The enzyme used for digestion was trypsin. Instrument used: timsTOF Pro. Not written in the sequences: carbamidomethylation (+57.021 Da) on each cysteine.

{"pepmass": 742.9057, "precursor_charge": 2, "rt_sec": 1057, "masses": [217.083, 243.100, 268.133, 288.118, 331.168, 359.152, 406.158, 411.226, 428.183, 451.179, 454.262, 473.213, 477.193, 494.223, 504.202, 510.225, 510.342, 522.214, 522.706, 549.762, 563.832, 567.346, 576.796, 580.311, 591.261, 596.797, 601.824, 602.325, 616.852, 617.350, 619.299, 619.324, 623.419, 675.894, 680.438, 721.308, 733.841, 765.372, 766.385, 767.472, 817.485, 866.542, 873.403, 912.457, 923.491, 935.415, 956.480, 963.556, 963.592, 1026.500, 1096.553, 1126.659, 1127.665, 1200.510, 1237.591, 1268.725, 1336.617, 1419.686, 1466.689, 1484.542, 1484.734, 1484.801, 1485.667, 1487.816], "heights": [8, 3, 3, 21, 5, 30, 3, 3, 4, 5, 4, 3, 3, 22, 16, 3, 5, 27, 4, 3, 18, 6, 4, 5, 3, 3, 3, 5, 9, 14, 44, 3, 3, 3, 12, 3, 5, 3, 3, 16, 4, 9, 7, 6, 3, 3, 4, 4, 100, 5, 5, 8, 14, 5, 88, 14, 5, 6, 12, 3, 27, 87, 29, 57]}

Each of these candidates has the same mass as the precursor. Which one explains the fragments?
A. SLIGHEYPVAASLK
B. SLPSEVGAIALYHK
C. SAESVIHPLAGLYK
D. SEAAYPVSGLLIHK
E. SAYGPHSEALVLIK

D, sequence SEAAYPVSGLLIHK.

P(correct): 99%
Fragment matches: 510.342 = y4, 623.419 = y5, 680.438 = y6, 767.472 = y7, 866.542 = y8, 963.592 = y9, 1126.659 = y10, 563.832 = y10++, 1268.725 = y12, 217.083 = b2, 288.118 = b3, 359.152 = b4, 522.214 = b5, 504.202 = b5-H2O, 494.223 = a5, 1484.801 = precursor, 454.262 = int. PVSGL, 567.346 = int. PVSGLL
Another precursor seems to contribute: FVPNNFYIADQR [z=2] - 602.325 = y5, 912.457 = y7, 1026.500 = y8, 1237.591 = y10